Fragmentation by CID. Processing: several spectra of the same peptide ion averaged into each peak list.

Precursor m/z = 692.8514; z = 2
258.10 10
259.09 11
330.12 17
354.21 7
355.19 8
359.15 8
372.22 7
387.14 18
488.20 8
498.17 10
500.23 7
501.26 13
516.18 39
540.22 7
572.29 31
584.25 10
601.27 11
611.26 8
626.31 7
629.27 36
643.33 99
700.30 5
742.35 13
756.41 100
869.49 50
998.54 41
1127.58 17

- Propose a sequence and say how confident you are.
  DAAEELIAAEQPK (confident, 99%)

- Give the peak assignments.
  372.22 is y3, 501.26 is y4, 572.29 is y5, 643.33 is y6, 756.41 is y7, 869.49 is y8, 998.54 is y9, 1127.58 is y10, 258.10 is b3, 387.14 is b4, 516.18 is b5, 629.27 is b6, 742.35 is b7, 354.21 is y3-H2O, 355.19 is y3-NH3, 626.31 is y6-NH3, 498.17 is b5-H2O, 611.26 is b6-H2O, 359.15 is a4, 488.20 is a5, 601.27 is a6, 259.09 is internal EE, 330.12 is internal AEE

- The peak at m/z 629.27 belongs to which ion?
  For m/z 629.27, the assignment is b6: the first 6 residues (DAAEEL), charge 1+.